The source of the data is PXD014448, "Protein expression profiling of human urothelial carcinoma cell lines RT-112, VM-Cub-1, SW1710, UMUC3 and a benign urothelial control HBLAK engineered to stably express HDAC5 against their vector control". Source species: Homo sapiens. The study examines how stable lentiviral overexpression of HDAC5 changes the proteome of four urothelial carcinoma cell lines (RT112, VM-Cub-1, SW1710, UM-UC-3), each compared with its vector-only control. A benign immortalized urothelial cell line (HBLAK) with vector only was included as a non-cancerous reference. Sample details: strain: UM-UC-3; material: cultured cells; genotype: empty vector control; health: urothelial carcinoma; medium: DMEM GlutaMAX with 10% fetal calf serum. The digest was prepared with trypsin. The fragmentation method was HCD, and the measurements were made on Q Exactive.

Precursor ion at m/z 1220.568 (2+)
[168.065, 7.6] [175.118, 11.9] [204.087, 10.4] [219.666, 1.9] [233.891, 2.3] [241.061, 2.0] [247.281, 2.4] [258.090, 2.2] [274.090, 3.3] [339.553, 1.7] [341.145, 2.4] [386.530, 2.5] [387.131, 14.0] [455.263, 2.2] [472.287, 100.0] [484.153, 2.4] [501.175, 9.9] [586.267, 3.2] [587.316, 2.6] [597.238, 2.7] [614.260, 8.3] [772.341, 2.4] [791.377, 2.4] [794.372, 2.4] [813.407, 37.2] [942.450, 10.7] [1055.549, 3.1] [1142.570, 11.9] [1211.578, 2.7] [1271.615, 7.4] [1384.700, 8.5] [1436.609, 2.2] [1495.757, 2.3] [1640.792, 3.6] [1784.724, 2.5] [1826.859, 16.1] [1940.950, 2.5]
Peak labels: 175.118 = y1 | 472.287 = y4 | 587.316 = y5 | 813.407 = y7 | 942.450 = y8 | 1055.549 = y9 | 1142.570 = y10 | 1271.615 = y11 | 1384.700 = y12 | 1640.792 = y14 | 1826.859 = y16 | 258.090 = b2 | 387.131 = b3 | 501.175 = b4 | 614.260 = b5 | 455.263 = y4-NH3 | 484.153 = b4-NH3 | 597.238 = b5-NH3 | 586.267 = a5 | 1211.578 = prec-H2O++ | 341.145 = internal PEN
Candidate peptides:
- C(+57.02)PENLGEQQLESLEPEDPSLR - 0.99
Modified residues: carbamidomethylation on C1; Molecular formula: C101H162N28O40S; Calculated mass: 2439.1224 Da; Matched intensity: 84%; Bonds covered: 14 of 20; Source protein: Actin filament-associated protein 1-like 2 (AFAP1L2, Q8N4X5); Position in protein: 589-609; Taxon: Homo sapiens; Order taken from the database: C1-P2, G6-E7, P15-E16, P18-L20